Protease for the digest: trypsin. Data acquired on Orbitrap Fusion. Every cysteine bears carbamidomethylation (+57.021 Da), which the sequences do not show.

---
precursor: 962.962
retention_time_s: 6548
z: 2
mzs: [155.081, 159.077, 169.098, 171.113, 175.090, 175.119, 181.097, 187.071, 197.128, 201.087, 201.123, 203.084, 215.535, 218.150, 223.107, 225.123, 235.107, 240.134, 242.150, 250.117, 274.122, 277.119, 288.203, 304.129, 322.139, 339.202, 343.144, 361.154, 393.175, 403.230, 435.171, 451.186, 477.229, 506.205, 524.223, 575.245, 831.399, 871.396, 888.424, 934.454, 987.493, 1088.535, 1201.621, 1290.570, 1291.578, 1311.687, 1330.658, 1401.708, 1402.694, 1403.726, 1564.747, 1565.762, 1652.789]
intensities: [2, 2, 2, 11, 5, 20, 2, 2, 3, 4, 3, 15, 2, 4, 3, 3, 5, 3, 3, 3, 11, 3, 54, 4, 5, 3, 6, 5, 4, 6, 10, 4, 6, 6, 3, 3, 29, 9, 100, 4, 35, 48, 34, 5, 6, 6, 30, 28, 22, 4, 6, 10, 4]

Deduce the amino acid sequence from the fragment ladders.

With a charge of 2+, the precursor at m/z 962.962 amounts to 1923.909 Da as a neutral molecule.

Reading from the C-terminal end, the y series starts at water plus a proton (19.018):
y1 175.119: +156.101 = R
y2 288.203: +113.084 = L/I
y3 403.230: +115.027 = D
y ion 831.399: +428.169 = residues left unassigned
y ion 888.424: +57.025 = G
y ion 987.493: +99.069 = V
y ion 1088.535: +101.042 = T
y ion 1201.621: +113.086 = L/I
y ion 1330.658: +129.037 = E
y ion 1401.708: +71.050 = A
Mass difference, last y ion to MH+: 523.21 = residues left unassigned

The b series is read from the N-terminus and starts from a proton (1.007):
b2 203.084: +202.077 = a mass that would fit A + M, or D + S, or T + T
b3 274.122: +71.038 = A
b4 361.154: +87.032 = S
b5 524.223: +163.069 = Y

The steps fix (202.077 Da)ASYAELTVG(428.169 Da)DLR, where a mass stands for residues that they leave open. Any L could be I.

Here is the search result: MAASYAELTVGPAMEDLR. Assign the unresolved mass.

202.077 Da is MA, whose residues add up to 202.078.
428.169 Da is PAME, whose residues add up to 428.173.
The peptide's calculated mass is 1923.907 Da.

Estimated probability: 99%
Fragment assignments: 175.119 y1 | 288.203 y2 | 403.230 y3 | 831.399 y7 | 888.424 y8 | 987.493 y9 | 1088.535 y10 | 1201.621 y11 | 1330.658 y12 | 1401.708 y13 | 203.084 b2 | 274.122 b3 | 361.154 b4 | 524.223 b5 | 871.396 y8-17 | 343.144 b4-18 | 506.205 b5-18 | 175.090 a2 | 155.081 int(GP) | 159.077 int(AS) | 169.098 int(PA) | 201.087 int(AE) | 201.123 int(TV) | 235.107 int(YA) | 304.129 int(ASY-18) | 322.139 int(ASY) | 393.175 int(AASY)